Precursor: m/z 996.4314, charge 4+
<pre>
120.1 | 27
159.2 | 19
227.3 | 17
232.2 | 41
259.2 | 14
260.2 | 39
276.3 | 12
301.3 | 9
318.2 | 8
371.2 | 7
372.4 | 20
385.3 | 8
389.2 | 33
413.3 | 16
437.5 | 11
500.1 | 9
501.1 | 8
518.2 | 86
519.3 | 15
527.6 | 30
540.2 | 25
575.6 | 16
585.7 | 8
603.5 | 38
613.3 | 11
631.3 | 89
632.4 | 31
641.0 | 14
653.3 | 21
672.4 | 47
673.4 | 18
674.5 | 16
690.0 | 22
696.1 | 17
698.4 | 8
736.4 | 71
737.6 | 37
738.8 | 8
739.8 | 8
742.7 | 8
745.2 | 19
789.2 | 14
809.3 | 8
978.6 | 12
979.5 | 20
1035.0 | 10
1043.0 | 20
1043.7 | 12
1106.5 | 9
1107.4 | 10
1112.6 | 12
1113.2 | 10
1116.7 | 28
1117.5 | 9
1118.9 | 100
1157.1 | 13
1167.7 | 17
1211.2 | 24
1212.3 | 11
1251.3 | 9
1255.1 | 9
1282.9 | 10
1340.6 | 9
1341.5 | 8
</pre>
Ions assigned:
* 120.1 = immonium F
* 159.2 = immonium W
* 232.2 = a2
* 260.2 = b2
* 371.2 = b3-H2O
* 389.2 = b3
* 437.5 = y7^2
* 518.2 = b4
* 519.3 = b4 M+1
* 540.2 = y4
* 613.3 = b5-H2O
* 631.3 = b5
* 632.4 = b5 M+1
* 641.0 = y10^2
* 698.4 = y11^2
* 736.4 = y6
* 1043.0 = y18^2 or y27^3
* 1113.2 = b19-H2O^2
* 1116.7 = y19^2
* 1251.3 = b22^2
* 1282.9 = y23^2
* 1340.6 = y24^2
Best match: C[Carbamidomethyl]VEELPEWNFDGSSTFQSEGSNSDMYLHPVAM[Oxidation]FR
Conf.: very high
Modifications: carbamidomethylation on C1 and oxidation on M32
Molecular formula: C173H248N44O59S3
Monoisotopic mass: 3981.6920 Da
Explained intensity: 46%
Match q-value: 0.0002
From protein: Glutamine synthetase (Glul, P15105)
Measured neutral mass: 3981.696 Da
Residues the ladder does not order: C1-V2, P6-F10, G12-T15, F16-N22, M25-L27, P29-V30, A31-R34

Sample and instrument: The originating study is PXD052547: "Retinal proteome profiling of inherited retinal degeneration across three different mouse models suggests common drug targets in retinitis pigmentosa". Species sampled: Mus musculus. Experimental condition: material: retina; genotype: RhoP23H/WT heterozygous; health: retinitis pigmentosa model (autosomal dominant). Digestion enzyme: trypsin. Instrument: Orbitrap Fusion Lumos (fragmentation by HCD). Fragments were measured at unit resolution, so match them within 0.5 m/z.